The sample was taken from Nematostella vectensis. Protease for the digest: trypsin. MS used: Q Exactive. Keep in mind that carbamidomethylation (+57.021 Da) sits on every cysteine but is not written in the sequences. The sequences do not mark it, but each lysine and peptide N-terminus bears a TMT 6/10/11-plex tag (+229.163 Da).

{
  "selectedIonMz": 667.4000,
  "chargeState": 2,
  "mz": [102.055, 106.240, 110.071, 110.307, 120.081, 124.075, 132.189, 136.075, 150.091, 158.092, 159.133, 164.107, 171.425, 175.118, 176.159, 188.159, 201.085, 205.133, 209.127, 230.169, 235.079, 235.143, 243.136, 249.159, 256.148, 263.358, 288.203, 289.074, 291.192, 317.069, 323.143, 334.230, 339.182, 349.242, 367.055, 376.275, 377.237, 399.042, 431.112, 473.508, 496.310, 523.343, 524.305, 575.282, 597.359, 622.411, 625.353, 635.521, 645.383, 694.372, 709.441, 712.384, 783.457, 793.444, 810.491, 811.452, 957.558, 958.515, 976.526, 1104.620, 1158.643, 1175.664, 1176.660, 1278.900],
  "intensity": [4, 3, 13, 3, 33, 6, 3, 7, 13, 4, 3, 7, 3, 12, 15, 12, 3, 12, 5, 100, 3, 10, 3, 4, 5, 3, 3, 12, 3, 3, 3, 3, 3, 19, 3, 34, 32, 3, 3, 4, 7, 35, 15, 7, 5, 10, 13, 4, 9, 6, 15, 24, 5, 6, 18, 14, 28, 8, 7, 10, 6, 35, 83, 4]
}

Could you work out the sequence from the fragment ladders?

The precursor is at m/z 667.4000, its charge is 2+, and its neutral mass is 1332.785 Da.

y fragments, read from the C-terminus, starting with one water and one proton (19.018):
y1 376.275: +357.257 = K(+229.16)
y2 523.343: +147.068 = F
y3 622.411: +99.068 = V
y4 709.441: +87.030 = S
y5 810.491: +101.050 = T
y6 957.558: +147.067 = F
Whole peptide (MH+) minus the last y ion: 376.23 = F with the terminal +229.16

Series: b; read from: N-terminus; start: a proton (1.007):
b1 377.237: +376.230 = F with the terminal +229.16
b2 524.305: +147.068 = F
b3 625.353: +101.048 = T
b4 712.384: +87.031 = S
b5 811.452: +99.068 = V
b6 958.515: +147.063 = F
What remains between the final b ion and the whole peptide (MH+, less water)? 357.27 = K(+229.16)

Peptide: FFTSVFK | calculated mass: 1332.785 Da.

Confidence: 99%
Ion assignments: {"120.081": "imm(F)", "230.169": "tag ion", "349.242": "a1", "376.275": "y1", "377.237": "b1", "496.310": "a2", "523.343": "y2", "524.305": "b2", "597.359": "a3", "622.411": "y3", "625.353": "b3", "694.372": "b4-H2O", "709.441": "y4", "712.384": "b4", "783.457": "a5", "793.444": "b5-H2O", "810.491": "y5", "811.452": "b5", "957.558": "y6", "958.515": "b6"}